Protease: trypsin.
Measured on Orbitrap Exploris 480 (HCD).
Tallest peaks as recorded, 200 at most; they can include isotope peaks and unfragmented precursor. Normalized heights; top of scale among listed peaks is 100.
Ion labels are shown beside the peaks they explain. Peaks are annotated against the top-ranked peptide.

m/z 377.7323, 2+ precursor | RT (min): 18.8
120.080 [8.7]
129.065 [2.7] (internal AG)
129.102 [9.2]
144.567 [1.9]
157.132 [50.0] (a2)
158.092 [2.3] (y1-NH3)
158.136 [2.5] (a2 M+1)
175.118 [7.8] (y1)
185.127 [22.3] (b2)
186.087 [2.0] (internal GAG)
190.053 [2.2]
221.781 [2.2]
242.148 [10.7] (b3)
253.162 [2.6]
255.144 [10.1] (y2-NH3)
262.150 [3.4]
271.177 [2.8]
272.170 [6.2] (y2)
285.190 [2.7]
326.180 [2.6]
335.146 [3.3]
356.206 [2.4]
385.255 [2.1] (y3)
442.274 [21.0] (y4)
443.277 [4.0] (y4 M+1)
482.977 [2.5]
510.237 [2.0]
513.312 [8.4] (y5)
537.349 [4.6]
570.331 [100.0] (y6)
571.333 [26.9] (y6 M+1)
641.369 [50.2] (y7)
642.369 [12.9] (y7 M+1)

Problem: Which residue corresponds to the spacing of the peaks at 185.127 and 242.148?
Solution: Gap of 57.021 observed, consistent with residue mass 57.021 for glycine (G).

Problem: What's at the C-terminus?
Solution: Arginine, written R.

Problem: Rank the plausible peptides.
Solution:
1) LAGAGLPR	near certain